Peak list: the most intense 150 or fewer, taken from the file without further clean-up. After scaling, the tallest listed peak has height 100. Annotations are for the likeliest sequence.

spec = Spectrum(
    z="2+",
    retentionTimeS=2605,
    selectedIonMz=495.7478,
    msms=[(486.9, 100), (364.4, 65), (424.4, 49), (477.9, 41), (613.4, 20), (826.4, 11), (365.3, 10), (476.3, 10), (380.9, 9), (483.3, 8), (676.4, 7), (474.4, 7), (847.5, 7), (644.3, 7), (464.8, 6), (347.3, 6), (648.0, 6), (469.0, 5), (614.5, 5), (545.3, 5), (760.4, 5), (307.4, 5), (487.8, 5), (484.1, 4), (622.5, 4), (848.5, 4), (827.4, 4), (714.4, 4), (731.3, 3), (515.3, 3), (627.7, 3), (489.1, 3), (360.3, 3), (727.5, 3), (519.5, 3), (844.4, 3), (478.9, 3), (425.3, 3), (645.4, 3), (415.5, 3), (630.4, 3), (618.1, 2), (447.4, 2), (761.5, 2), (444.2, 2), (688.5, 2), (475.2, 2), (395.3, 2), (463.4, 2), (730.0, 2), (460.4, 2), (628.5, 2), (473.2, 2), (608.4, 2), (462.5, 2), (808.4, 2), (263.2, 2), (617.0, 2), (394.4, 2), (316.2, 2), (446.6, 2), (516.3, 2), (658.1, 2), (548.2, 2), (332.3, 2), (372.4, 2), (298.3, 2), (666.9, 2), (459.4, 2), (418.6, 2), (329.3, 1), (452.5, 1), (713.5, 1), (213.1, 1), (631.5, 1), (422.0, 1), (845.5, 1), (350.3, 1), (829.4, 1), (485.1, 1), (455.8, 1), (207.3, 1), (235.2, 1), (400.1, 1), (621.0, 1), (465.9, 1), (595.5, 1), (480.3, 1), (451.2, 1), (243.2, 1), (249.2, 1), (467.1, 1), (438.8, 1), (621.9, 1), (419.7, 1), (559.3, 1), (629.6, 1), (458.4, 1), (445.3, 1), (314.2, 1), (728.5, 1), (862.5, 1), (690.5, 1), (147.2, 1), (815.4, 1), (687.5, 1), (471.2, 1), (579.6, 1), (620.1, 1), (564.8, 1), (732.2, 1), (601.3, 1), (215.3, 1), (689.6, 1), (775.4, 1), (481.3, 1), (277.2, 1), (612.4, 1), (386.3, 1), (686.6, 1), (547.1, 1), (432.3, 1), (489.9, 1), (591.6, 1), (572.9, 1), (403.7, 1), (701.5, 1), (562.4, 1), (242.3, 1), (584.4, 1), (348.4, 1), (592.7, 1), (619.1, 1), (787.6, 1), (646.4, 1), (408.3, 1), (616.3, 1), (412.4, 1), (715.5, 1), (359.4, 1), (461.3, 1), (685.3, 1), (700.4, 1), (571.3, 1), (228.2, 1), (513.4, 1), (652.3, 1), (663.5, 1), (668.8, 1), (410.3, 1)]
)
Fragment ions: 347.3 y3, 476.3 y4, 613.4 y5, 760.4 y6, 380.9 y6++, 847.5 y7, 424.4 y7++, 515.3 b4, 644.3 b5, 731.3 b6, 844.4 b7, 360.3 b3-H2O, 826.4 b7-H2O, 486.9 parent-H2O++, 614.5 y5 M+1, 645.4 b5 M+1, 732.2 b6 M+1, 761.5 y6 M+1, 827.4 b7-H2O M+1, 845.5 b7 M+1, 848.5 y7 M+1
Top hit: [+42.0106]-TSFHESIK - firm
Modified residues: acetylation on the N-terminus; Theoretical neutral mass: 989.4818 Da; Precursor error: -0.8 ppm; Intensity explained: 43%; Bond coverage: 7 of 7; Observed mass: 989.481 Da; Order not fixed by the main ion series: none

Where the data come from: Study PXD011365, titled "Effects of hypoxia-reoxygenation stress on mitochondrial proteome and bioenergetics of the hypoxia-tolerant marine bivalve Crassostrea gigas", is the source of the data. The sample material stems from Magallana gigas. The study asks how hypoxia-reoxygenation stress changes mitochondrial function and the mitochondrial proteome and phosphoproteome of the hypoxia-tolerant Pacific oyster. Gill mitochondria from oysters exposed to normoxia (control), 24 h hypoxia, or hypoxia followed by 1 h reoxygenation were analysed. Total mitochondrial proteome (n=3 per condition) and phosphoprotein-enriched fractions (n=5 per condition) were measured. Enzymatic digestion was performed using trypsin. Fragmented by CID. Low-resolution MS/MS; allow 0.5 m/z on fragment masses.